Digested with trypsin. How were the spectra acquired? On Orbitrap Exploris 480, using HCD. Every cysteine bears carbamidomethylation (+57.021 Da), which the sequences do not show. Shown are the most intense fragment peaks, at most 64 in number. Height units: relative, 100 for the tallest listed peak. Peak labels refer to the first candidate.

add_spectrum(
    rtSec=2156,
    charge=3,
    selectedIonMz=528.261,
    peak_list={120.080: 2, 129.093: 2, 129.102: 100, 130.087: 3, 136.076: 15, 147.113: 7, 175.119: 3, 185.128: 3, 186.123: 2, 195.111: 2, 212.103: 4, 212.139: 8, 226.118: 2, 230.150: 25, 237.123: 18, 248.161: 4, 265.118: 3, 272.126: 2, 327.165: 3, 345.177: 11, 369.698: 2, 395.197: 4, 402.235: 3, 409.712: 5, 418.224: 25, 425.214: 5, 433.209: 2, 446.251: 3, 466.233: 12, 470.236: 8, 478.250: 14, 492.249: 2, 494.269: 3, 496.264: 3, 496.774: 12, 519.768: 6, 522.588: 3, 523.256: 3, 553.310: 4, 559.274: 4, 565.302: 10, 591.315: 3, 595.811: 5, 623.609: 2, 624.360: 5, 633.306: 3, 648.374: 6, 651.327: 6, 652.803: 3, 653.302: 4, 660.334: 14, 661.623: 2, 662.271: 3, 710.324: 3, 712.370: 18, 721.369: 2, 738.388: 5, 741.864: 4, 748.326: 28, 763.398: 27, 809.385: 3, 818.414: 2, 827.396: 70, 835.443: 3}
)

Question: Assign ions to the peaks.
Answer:
| m/z | ion |
|---|---|
| 748.326 | b6 |
| 418.224 | y7++ |
| 136.076 | immonium Y |
| 470.236 | b4 |
| 409.712 | y7-NH3++ |
| 425.214 | y3 |
| 738.388 | y6 |
| 553.310 | y4 |
| 653.302 | b11-NH3++ isotope |
| 652.803 | b11-NH3++ |
| 835.443 | y7 |
| 175.119 | y1 |
| 522.588 | prec-NH3+++ |
| 369.698 | y6++ |
| 721.369 | y6-NH3 |
| 818.414 | y7-NH3 |

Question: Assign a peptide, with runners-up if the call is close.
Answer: RTPDYDPNAKYSR 0.99
Further peaks fit a co-eluting peptide: TKDFVAM(+15.99)TK, 2+, precursor 528.77. Ions: y1 147.113, b2 230.150, y2 248.161, b3 345.177, y3 395.197, y4 466.233, b4 492.249, y5 565.302, b5 591.315, y6 712.370, b7 809.385, y7 827.396